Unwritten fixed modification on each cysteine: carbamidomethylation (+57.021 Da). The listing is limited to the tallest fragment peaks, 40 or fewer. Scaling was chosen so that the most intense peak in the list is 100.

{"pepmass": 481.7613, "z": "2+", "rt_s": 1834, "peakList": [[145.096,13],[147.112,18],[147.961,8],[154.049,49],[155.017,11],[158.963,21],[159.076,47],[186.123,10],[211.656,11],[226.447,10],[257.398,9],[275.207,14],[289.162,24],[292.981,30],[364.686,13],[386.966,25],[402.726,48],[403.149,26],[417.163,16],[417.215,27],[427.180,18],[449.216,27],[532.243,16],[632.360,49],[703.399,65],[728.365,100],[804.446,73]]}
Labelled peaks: 147.112 y1 +K, 275.207 y2 +K, 632.360 y5 +DEI, 703.399 y6 +A, 804.446 y7 +T, 402.726 y7 2+, 159.076 b2 +SA, 417.163 int(TADE)
Proposed peptide: SATADEIKK 0.99
Bonds covered: 5 of 8
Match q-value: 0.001
Precursor neutral mass: 961.508 Da
Residues the ladder does not order: S1-A2, D5-I7

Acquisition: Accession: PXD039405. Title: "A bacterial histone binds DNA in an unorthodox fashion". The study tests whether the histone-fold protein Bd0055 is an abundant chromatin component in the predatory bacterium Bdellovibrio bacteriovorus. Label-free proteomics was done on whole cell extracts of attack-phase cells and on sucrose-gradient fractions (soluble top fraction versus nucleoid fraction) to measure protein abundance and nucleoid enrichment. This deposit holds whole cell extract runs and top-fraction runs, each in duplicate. Sample conditions: organism: Bdellovibrio bacteriovorus; material: cells; extract: whole cell extract; method: Q Exactive, HCD, 120 min gradient. Digestion of the proteins employed trypsin. The method of fragmentation was HCD.